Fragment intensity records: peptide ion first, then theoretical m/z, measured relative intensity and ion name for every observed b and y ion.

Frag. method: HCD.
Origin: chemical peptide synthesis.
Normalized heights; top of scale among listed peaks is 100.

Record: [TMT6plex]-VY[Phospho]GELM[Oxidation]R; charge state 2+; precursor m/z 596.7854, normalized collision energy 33
175.119 <76> "y1"
322.154 <6> "y2"
329.239 <24> "b1"
435.238 <26> "y3"
564.281 <100> "y4"
572.268 <11> "b2"
629.290 <9> "b3"
758.332 <88> "b4"
864.332 <7> "y6"
871.416 <76> "b5"
1018.452 <24> "b6"

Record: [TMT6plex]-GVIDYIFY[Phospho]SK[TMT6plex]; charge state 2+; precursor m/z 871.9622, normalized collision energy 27
287.192 <6> "b1"
376.276 <25> "y1"
386.260 <32> "b2"
463.308 <12> "y2"
499.344 <33> "b3"
614.371 <100> "b4"
706.337 <16> "y3"
777.434 <17> "b5"
853.406 <28> "y4"
890.518 <31> "b6"
966.490 <18> "y5"
1037.587 <11> "b7"
1129.553 <58> "y6"
1244.580 <17> "y7"
1280.617 <5> "b8"
1357.664 <14> "y8"

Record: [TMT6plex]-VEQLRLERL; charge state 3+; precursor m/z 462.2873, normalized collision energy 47
132.102 <7> "y1"
209.126 <1> "y3++"
288.203 <28> "y2"
329.239 <95> "b1"
343.719 <6> "y5++"
417.246 <72> "y3"
428.266 <19> "b5++"
458.281 <100> "b2"
484.808 <2> "b6++"
528.812 <2> "y8++"
530.330 <30> "y4"
549.329 <8> "b7++"
586.340 <36> "b3"
627.380 <5> "b8++"
686.431 <1> "y5"
699.424 <9> "b4"

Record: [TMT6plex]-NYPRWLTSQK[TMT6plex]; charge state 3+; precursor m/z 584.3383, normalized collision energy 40
344.213 <58> "b1"
376.276 <100> "y1"
380.719 <40> "b4++"
504.334 <29> "y2"
507.276 <87> "b2"
574.343 <12> "y7++"
591.366 <60> "y3"
622.869 <19> "y8++"
624.340 <6> "b8++"
688.370 <8> "b9++"
692.414 <73> "y4"
704.401 <13> "y9++"
805.498 <33> "y5"
946.510 <10> "b5"
991.577 <23> "y6"

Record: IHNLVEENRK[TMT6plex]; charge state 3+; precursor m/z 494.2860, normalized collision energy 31
251.150 <22> "b2"
323.714 <9> "y3++"
365.193 <4> "b3"
376.276 <2> "y1"
388.235 <4> "y4++"
452.756 <3> "y5++"
478.277 <1> "b4"
502.290 <10> "y6++"
558.832 <19> "y7++"
615.854 <100> "y8++"
684.383 <7> "y9++"

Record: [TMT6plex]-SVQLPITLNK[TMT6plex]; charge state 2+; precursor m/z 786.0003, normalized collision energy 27
317.202 <20> "b1"
376.276 <16> "y1"
416.271 <32> "b2"
490.319 <19> "y2"
514.339 <2> "y7++"
544.329 <50> "b3"
603.403 <11> "y3"
657.413 <100> "b4"
704.450 <14> "y4"
754.466 <2> "b5"
817.534 <3> "y5"
867.550 <7> "b6"
914.587 <71> "y6"
968.598 <4> "b7"
1027.671 <10> "y7"
1155.730 <9> "y8"
1195.725 <3> "b9"
1254.798 <3> "y9"

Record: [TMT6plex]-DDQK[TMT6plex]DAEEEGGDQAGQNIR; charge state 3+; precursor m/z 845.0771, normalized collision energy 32
460.224 <29> "b2"
530.787 <100> "b5++"
630.827 <29> "b7++"
695.349 <29> "b8++"
759.870 <29> "b9++"
786.422 <43> "y7"
874.405 <57> "b12++"
1015.492 <14> "y10"
1037.504 <14> "y17++"

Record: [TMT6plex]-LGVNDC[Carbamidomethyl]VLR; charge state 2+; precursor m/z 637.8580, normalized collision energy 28
175.119 <48> "y1"
288.203 <5> "y2"
343.254 <33> "b1"
387.271 <3> "y3"
400.276 <11> "b2"
499.344 <12> "b3"
547.302 <100> "y4"
613.387 <8> "b4"
662.329 <6> "y5"
728.414 <80> "b5"
776.372 <9> "y6"
875.440 <4> "y7"
888.445 <18> "b6"
932.462 <37> "y8"
987.513 <23> "b7"
1100.597 <17> "b8"

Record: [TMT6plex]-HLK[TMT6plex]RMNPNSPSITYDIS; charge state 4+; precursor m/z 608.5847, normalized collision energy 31
106.050 <3> "y1"
110.071 <2> "Imm-H"
219.134 <5> "y2"
512.966 <3> "b9+++"
574.328 <23> "b11+++"
612.022 <36> "b12+++"
619.881 <1> "b6++"
645.705 <33> "b13+++"
700.059 <2> "b14+++"
725.429 <1> "b8++"
738.402 <100> "b15+++"
768.945 <3> "b9++"
860.988 <7> "b11++"
917.530 <6> "b12++"
968.054 <3> "b13++"
1107.099 <2> "b15++"

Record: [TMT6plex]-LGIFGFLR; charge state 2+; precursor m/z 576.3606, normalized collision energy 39
175.119 <100> "y1"
288.203 <6> "y2"
343.254 <28> "b1"
400.276 <24> "b2"
435.271 <2> "y3"
492.293 <6> "y4"
513.360 <35> "b3"
639.361 <11> "y5"
660.428 <14> "b4"
717.450 <51> "b5"
752.445 <3> "y6"
809.467 <30> "y7"
864.518 <31> "b6"
977.602 <10> "b7"

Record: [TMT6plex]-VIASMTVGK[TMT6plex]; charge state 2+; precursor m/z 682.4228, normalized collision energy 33
329.239 <100> "b1"
376.276 <22> "y1"
433.297 <59> "y2"
442.323 <60> "b2"
513.360 <43> "b3"
532.366 <22> "y3"
600.392 <30> "b4"
633.413 <38> "y4"
731.432 <23> "b5"
764.454 <23> "y5"
832.480 <27> "b6"
851.486 <51> "y6"
922.523 <72> "y7"
931.548 <13> "b7"
988.570 <10> "b8"
1035.607 <86> "y8"

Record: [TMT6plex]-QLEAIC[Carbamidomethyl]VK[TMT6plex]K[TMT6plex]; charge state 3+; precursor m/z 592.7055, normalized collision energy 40
358.229 <59> "b1"
367.270 <6> "y2++"
376.276 <100> "y1"
471.313 <29> "b2"
496.820 <21> "y4++"
553.362 <9> "y5++"
588.881 <25> "y6++"
600.355 <49> "b3"
653.402 <19> "y7++"
671.393 <46> "b4"
709.944 <47> "y8++"
733.534 <14> "y2"
784.477 <22> "b5"
832.602 <9> "y3"
944.507 <17> "b6"
992.633 <26> "y4"
1043.576 <13> "b7"
1105.717 <10> "y5"
1176.754 <7> "y6"
1305.797 <9> "y7"
1418.880 <5> "y8"